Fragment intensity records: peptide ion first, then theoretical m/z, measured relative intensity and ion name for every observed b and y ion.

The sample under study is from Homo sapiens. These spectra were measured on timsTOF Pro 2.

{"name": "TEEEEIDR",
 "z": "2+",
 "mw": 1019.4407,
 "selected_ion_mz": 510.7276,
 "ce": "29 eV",
 "mz": [231.098,290.146,360.140,403.230,489.183,532.273,661.315,790.358,919.400],
 "height": [0.34,0.14,0.21,0.39,0.08,0.47,0.85,1.00,0.17],
 "ann": ["b2","y2","b3","y3","b4","y4","y5","y6","y7"]}

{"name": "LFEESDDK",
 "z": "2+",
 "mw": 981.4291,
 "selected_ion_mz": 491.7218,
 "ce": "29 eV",
 "mz": [261.160,262.140,377.167,390.202,464.199,593.241,722.284,869.352],
 "height": [0.35,0.27,0.21,0.09,0.28,0.27,1.00,0.35],
 "ann": ["b2","y2","y3","b3","y4","y5","y6","y7"]}

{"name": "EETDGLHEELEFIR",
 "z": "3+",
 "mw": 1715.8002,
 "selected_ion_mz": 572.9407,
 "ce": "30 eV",
 "mz": [288.203,536.775,564.314,593.317,621.828,677.398,679.341,729.865,806.441,935.483,1072.542],
 "height": [0.54,0.55,0.47,0.78,0.14,0.55,0.60,0.31,0.13,1.00,0.51],
 "ann": ["y2","y8 2+","y4","y9 2+","y10 2+","y5","y11 2+","y12 2+","y6","y7","y8"]}

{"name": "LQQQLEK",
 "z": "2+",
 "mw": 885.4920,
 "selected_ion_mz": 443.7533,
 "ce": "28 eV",
 "mz": [242.150,276.155,370.208,389.239,498.267,517.298,645.357,740.394,773.415],
 "height": [0.17,0.42,0.85,0.60,1.00,0.57,0.89,0.18,0.46],
 "ann": ["b2","y2","b3","y3","b4","y4","y5","b6","y6"]}

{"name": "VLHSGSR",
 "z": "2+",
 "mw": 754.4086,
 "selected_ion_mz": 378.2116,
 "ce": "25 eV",
 "mz": [262.151,319.172,350.219,406.204,543.263,656.347],
 "height": [0.47,0.30,0.11,1.00,0.42,0.48],
 "ann": ["y2","y3","b3","y4","y5","y6"]}

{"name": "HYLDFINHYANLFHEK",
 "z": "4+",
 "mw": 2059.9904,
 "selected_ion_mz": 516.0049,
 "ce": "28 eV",
 "mz": [265.124,276.155,280.645,301.130,337.187,395.200,413.214,414.214,511.259,520.751,529.241,560.283,579.788,602.283,636.810,637.801,673.367,676.309,693.352,694.823,751.365,787.410,789.393,824.399,824.899,858.447,903.436,1021.510],
 "height": [0.22,0.45,0.23,0.42,0.35,0.05,0.28,0.34,0.17,0.71,1.00,0.40,0.27,0.61,0.34,0.34,0.18,0.65,0.28,0.46,0.76,0.04,0.10,0.22,0.25,0.15,0.20,0.21],
 "ann": ["b4 2+","y2","y4 2+","b2","y5 2+","b6 2+","y3","b3","y8 2+","b8 2+","b4","y4","y9 2+","b9 2+","y10 2+","b10 2+","y5","b5","y11 2+","b11 2+","b12 2+","y6","b6","y13 2+","b13 2+","y7","b7","y8"]}

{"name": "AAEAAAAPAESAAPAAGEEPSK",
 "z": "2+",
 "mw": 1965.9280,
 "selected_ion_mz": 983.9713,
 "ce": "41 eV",
 "mz": [272.124,343.161,414.198,485.235,556.273,646.304,853.405,885.431,1011.474,1082.511,1114.537,1411.670],
 "height": [0.61,0.52,0.61,0.62,1.00,0.27,0.12,0.50,0.44,0.29,0.45,0.13],
 "ann": ["b3","b4","b5","b6","b7","y6","b10","y9","b12","b13","y12","y15"]}

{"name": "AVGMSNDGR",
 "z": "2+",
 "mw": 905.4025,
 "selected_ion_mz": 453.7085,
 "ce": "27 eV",
 "mz": [228.134,232.140,347.167,461.210,548.242,679.283,736.304,835.373],
 "height": [0.51,0.44,0.08,0.43,0.80,0.29,1.00,0.17],
 "ann": ["b3","y2","y3","y4","y5","y6","y7","y8"]}

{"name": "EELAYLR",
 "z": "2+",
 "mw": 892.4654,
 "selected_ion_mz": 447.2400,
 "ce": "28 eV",
 "mz": [288.203,451.266,522.303,635.388,764.430],
 "height": [0.29,0.94,1.00,0.81,0.06],
 "ann": ["y2","y3","y4","y5","y6"]}

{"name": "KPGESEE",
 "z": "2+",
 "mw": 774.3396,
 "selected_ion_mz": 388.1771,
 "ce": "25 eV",
 "mz": [226.155,283.176,364.135,412.219,499.251,628.294,647.252],
 "height": [0.35,0.82,0.28,0.73,0.84,1.00,0.44],
 "ann": ["b2","b3","y3","b4","b5","b6","y6"]}

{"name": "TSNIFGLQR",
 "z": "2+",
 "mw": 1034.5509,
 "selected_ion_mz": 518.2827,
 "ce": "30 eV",
 "mz": [303.130,416.262,473.283,620.352,733.436,847.478],
 "height": [0.43,0.13,0.51,1.00,0.14,0.47],
 "ann": ["b3","y3","y4","y5","y6","y7"]}

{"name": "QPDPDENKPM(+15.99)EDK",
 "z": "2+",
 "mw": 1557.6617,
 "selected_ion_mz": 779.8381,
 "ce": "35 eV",
 "mz": [341.146,391.182,553.225,635.271,1006.451,1121.478],
 "height": [0.55,0.55,1.00,0.22,0.47,0.55],
 "ann": ["b3","y3","b5","y5","y8","y9"]}

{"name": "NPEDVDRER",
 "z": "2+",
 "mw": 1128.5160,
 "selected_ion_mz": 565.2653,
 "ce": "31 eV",
 "mz": [304.162,341.146,456.173,460.263,555.241,575.290,670.268,674.358,789.385,955.412],
 "height": [1.00,0.81,0.21,0.69,0.74,0.90,0.40,0.69,0.34,0.44],
 "ann": ["y2","b3","b4","y3","b5","y4","b6","y5","y6","b8"]}

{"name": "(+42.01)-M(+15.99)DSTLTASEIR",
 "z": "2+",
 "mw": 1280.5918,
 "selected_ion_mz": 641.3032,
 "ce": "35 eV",
 "mz": [288.203,305.080,392.112,417.246,504.278,575.315,676.362,789.446,890.494],
 "height": [0.73,0.17,0.55,0.62,0.79,1.00,0.76,0.33,0.56],
 "ann": ["y2","b2","b3","y3","y4","y5","y6","y7","y8"]}